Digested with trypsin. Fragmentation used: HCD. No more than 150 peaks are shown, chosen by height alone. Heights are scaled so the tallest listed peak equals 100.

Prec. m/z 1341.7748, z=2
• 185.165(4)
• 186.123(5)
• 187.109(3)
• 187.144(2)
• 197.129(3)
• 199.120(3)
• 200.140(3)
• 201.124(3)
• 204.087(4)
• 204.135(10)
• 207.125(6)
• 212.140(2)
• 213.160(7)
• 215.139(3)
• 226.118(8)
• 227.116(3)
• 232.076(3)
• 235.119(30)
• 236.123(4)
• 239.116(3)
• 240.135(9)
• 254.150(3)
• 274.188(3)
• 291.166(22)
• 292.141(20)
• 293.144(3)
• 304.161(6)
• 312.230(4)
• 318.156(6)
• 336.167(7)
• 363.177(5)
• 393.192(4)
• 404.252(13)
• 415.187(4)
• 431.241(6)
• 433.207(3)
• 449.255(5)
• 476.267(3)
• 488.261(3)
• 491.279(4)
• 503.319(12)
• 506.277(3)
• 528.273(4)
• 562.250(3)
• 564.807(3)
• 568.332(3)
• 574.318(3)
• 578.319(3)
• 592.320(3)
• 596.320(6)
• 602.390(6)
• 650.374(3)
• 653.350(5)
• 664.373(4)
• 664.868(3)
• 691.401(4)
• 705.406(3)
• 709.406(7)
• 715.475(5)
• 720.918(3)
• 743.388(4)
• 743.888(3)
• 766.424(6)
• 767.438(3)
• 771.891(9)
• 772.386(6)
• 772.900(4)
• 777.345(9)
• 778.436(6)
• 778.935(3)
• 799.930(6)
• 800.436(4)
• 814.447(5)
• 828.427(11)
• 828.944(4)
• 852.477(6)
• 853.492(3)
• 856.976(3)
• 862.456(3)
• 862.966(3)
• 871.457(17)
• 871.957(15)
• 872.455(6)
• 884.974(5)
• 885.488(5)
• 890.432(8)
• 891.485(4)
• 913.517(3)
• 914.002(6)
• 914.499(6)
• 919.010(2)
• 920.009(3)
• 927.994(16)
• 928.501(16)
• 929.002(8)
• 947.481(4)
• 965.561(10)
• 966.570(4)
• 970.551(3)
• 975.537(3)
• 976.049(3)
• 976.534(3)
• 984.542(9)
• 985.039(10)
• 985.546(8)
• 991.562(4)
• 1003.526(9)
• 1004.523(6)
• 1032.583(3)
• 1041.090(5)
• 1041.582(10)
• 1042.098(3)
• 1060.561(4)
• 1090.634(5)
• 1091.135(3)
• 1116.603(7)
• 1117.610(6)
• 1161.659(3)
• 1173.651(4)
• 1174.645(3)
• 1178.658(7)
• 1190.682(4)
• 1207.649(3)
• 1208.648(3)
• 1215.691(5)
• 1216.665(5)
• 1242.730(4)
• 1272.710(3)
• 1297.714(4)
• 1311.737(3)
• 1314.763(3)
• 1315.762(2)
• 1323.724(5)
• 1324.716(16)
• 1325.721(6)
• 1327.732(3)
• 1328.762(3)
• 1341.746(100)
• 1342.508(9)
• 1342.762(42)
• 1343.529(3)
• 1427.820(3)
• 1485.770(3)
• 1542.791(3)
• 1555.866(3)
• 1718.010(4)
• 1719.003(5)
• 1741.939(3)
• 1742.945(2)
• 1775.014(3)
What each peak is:
m/z 204.135: y2
m/z 291.166: y3
m/z 404.252: y4
m/z 503.319: y5
m/z 602.390: y6
m/z 715.475: y7
m/z 1242.730: y12
m/z 1718.010: y16
m/z 200.140: b2
m/z 491.279: b4
m/z 592.320: b5
m/z 705.406: b6
m/z 852.477: b7
m/z 965.561: b8
m/z 1190.682: b10
m/z 1327.732: b11
m/z 720.918: b12++
m/z 1555.866: b13
m/z 778.436: b13++
m/z 1741.939: b15
m/z 871.457: b15++
m/z 927.994: b16++
m/z 984.542: b17++
m/z 1041.090: b18++
m/z 1090.634: b19++
m/z 186.123: y2-H2O
m/z 187.109: y2-NH3
m/z 574.318: b5-H2O
m/z 1173.651: b10-NH3
m/z 862.456: b15-H2O++
m/z 919.010: b16-H2O++
m/z 975.537: b17-H2O++
m/z 1032.583: b18-NH3++
m/z 312.230: int LVV
m/z 363.177: int PQH
m/z 393.192: int PH(+57.02)T
m/z 415.187: int IDAD
m/z 476.267: int LPQH
m/z 506.277: int PH(+57.02)TI
m/z 766.424: int PH(+57.02)TIFL
m/z 778.935: b13++ M+1
m/z 871.957: b15++ M+1
m/z 872.455: b15++ M+2
m/z 928.501: b16++ M+1
m/z 929.002: b16++ M+2
m/z 966.570: b8 M+1
m/z 985.039: b17++ M+1
m/z 985.546: b17++ M+2
m/z 1041.582: b18++ M+1
m/z 1091.135: b19++ M+1
m/z 1174.645: b10-NH3 M+1
m/z 1719.003: y16 M+1
m/z 1742.945: b15 M+1
Proposed peptide: AKPH(+57.02)TIFLPQHIDADLILVVLSGK
Match probability: 0.55
Lower-ranked matches: AK(+57.02)PHTIFLPQHIDADLILVVLSGK (confidence 0.15)
The site of the modification is ambiguous.